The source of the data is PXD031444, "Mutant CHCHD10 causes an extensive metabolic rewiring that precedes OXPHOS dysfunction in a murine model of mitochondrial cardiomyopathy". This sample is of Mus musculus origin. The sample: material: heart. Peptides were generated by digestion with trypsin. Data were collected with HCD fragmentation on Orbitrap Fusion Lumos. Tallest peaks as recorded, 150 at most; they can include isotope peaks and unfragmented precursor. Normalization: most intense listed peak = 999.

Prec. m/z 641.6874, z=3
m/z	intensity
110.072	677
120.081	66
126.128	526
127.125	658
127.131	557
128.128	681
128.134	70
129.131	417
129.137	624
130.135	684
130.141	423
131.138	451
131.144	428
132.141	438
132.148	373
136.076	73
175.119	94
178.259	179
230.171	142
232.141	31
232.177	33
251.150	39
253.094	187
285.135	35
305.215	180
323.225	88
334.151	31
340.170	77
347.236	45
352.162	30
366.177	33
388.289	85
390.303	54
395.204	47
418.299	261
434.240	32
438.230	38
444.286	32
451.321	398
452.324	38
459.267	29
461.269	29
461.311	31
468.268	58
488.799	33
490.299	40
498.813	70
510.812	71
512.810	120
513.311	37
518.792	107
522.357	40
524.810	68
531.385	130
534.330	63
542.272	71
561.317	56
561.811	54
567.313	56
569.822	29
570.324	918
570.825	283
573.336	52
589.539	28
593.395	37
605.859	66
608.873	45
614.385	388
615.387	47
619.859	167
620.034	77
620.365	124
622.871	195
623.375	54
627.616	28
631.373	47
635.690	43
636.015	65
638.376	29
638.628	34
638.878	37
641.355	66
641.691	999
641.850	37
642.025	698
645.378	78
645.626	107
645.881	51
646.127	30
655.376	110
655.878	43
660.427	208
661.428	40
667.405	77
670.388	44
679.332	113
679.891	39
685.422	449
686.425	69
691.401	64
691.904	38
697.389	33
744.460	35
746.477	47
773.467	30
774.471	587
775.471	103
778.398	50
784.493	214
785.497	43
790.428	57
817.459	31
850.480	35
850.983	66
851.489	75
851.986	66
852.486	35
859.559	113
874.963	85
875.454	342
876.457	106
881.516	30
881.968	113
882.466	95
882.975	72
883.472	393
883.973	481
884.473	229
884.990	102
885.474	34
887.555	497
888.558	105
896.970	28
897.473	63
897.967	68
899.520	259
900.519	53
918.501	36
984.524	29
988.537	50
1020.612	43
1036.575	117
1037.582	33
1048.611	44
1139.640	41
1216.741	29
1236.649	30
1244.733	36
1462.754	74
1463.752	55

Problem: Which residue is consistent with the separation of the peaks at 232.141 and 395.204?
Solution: Gap 163.063: tyrosine (Y), residue mass 163.063.

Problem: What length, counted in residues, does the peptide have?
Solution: 13 residues in total.

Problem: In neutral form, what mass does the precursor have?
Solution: 1922.040 Da; that is (m/z − 1.00728) times 3.

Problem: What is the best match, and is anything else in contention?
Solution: [TMTpro]-RPEFTLPVHFYGR
Assignment confidence: 90%
Close rivals: none found

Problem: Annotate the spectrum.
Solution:
  175.119 y1
  232.141 y2
  395.204 y3
  542.272 y4
  679.332 y5
  340.170 y5++
  778.398 y6
  875.454 y7
  438.230 y7++
  988.537 y8
  1236.649 y10
  1462.754 y12
  461.311 b1
  468.268 b5++
  1048.611 b6
  524.810 b6++
  573.336 b7++
  1244.733 b8
  622.871 b8++
  691.401 b9++
  670.388 b3-NH3
  817.459 b4-NH3
  918.501 b5-NH3
  459.267 b5-H2O++
  1020.612 a6
  1216.741 a8
  635.690 precursor-H2O+++
  636.015 precursor-NH3+++
  641.691 precursor+++
  110.072 immonium H
  120.081 immonium F
  136.076 immonium Y
  305.215 tag ion
  126.128 tag reporter
  127.125 tag reporter
  127.131 tag reporter
  128.128 tag reporter
  128.134 tag reporter
  129.131 tag reporter
  129.137 tag reporter
  130.135 tag reporter
  130.141 tag reporter
  131.138 tag reporter
  131.144 tag reporter
  132.141 tag reporter
  132.148 tag reporter
  623.375 b8++ isotope
  642.025 precursor+++ isotope
  691.904 b9++ isotope
  876.457 y7 isotope
  1463.752 y12 isotope

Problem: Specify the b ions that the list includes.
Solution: b1, b5, b6, b7, b8 and b9.

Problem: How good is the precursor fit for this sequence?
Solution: The calculated m/z equals 641.6902; accordingly, the error equals -4.3 ppm.

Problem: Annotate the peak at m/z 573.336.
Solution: Peak at m/z 573.336, assigned b7++: the first 7 residues (RPEFTLP), charge 2+.

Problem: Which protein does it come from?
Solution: Glycogen phosphorylase, muscle form (Pygm, Q9WUB3), residues 194 to 206; it is shared, with other genes numbering 1.